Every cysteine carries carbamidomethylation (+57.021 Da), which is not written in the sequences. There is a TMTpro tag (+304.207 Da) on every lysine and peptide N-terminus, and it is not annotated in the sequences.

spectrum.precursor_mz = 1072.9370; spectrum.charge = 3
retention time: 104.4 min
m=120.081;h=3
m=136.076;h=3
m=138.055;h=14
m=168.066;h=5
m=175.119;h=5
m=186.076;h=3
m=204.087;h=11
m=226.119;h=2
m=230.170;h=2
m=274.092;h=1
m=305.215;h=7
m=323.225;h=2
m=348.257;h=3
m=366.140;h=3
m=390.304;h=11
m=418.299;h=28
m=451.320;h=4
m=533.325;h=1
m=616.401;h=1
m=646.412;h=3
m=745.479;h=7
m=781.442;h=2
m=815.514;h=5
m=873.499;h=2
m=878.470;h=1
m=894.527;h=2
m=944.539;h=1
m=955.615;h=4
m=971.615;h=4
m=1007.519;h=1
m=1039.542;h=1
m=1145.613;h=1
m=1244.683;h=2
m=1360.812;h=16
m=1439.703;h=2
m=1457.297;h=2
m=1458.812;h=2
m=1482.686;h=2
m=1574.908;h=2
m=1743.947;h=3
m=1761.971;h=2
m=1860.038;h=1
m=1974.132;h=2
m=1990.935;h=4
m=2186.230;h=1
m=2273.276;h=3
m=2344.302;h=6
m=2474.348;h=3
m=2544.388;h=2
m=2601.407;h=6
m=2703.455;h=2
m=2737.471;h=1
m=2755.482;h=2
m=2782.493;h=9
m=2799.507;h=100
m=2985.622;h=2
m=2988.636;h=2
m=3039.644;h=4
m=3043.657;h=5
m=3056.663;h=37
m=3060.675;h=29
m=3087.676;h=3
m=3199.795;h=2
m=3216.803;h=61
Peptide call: IPTGAEASNVLVGEVDFLERPIIAFVR
Posterior probability: 0.99
Modified residues: only the fixed ones | Intensity explained: 61% | Backbone bonds with an ion: 14 of 26 | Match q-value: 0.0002 | Source protein: Sodium bicarbonate cotransporter 3 (Slc4a7, Q9R1N3) | Position in protein: 426-452 | Residues the ladder does not order: P2-T3, A5-E6, V12-E14, V15-D16, F17-E19, P21-V26
Ion assignments: y1 +R 175.119, y7 815.514, y8 +R 971.615, y11 +FLE 1360.812, y13 +VD 1574.908, y16 +VGE 1860.038, y19 +NVL 2186.230, y20 +S 2273.276, y21 +A 2344.302, y23 +AE 2544.388, y24 +G 2601.407, y26 +PT 2799.507, b1 +I 418.299, b3 +PT 616.401, b6 +GAE 873.499, b7 +A 944.539, b9 +SN 1145.613, b10 +V 1244.683, y12-NH3 1458.812, y15-NH3 1743.947, y26-NH3 2782.493, a1 390.304, p 3216.803, imm(F) 120.081, cleaved tag 305.215

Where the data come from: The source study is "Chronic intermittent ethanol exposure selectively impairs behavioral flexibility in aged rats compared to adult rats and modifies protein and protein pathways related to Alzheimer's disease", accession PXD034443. In terms of species, the sample is from Rattus norvegicus. Experimental condition: material: hippocampus; time: aged (70 weeks old at start); tmt mix: ethanol gavage and water gavage rats; fraction: 7. Protease: trypsin. MS/MS acquired on Q Exactive HF.